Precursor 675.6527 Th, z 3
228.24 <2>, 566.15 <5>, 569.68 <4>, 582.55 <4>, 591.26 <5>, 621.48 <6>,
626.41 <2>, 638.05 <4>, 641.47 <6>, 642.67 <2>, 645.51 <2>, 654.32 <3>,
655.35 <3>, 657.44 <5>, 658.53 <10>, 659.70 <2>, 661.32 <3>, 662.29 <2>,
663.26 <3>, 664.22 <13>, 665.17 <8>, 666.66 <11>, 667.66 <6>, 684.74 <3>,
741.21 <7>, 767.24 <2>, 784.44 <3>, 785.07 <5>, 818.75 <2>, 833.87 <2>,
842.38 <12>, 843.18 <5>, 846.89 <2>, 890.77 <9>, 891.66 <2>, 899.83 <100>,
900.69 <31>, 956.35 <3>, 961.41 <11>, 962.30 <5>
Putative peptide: NLDDSIDDETLKQEFSR [almost certain, 99%]
Theoretical neutral mass: 2023.9334 Da | Intensity explained: 47% | Cleavages seen: 5 of 16 | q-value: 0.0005 | Stretches of unproven order: N1-L2, S5-I6, D7-K12, Q13-R17
Labelled peaks: b2 at 228.24; b6 at 658.53; b6 13C at 659.70; y5 at 666.66; y5 13C at 667.66; y13++ at 784.44; y14++ at 842.38; y15++ at 899.83

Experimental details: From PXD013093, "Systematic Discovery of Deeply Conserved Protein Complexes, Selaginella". The sample originates from Selaginella moellendorffii. enzyme=trypsin. Spectra from Orbitrap Fusion Lumos. Fragments were measured at unit resolution, so match them within 0.5 m/z.